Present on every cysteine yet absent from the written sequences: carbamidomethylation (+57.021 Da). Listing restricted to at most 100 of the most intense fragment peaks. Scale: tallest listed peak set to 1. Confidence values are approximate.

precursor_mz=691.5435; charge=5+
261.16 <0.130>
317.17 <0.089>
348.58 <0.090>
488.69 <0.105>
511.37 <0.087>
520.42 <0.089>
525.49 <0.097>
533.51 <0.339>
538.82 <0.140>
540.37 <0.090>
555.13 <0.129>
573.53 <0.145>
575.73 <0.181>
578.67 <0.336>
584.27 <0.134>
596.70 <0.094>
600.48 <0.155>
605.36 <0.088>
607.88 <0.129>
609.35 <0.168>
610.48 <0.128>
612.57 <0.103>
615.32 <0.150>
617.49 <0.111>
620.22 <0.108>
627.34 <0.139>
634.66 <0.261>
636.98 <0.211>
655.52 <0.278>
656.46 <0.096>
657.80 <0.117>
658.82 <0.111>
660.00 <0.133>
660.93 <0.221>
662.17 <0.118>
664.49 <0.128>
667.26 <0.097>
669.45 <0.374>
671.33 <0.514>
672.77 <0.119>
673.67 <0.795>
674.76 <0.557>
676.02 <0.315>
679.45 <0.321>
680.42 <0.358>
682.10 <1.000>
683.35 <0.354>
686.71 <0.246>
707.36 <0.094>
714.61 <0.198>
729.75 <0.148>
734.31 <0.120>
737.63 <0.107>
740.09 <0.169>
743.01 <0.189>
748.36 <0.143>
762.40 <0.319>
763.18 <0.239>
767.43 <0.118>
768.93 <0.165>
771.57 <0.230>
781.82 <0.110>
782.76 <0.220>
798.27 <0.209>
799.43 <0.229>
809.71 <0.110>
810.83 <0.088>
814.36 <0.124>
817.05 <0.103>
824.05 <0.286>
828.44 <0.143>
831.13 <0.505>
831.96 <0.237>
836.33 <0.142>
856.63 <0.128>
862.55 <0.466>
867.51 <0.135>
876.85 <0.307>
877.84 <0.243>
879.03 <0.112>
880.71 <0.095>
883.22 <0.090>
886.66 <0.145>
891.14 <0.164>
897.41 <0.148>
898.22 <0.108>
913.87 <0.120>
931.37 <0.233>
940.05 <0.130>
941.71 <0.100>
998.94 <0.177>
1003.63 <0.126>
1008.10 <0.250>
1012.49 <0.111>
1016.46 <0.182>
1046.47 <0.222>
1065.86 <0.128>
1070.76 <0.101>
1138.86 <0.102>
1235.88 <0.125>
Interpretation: [+42.0106]-AFILLHGTLHATIYEASDLEHDHSAGGFFNK
ID confidence: 99%
Also possible: none close
PTMs: acetylation on the N-terminus; Chemical formula: C158H229N41O47; Bonds covered: 7 of 30; Measured neutral mass: 3452.681 Da
Fragment annotation: 261.16 y2 or b2, 555.13 y4, 573.53 b10++, 600.48 b5, 669.45 y6, 831.13 y15++, 876.85 b23+++, 897.41 b16++, 1012.49 y18++

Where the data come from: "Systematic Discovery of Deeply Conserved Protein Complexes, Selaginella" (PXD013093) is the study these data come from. The sample analysed here came from Selaginella moellendorffii. Sample conditions: run type: fraction series; material: green tissue; extract: native protein extract, size exclusion chromatography; fraction: SEC fraction 33. Proteins were cut into peptides with trypsin. Measured on Orbitrap Fusion Lumos. Fragment masses are of low resolution, good to about 0.5 m/z.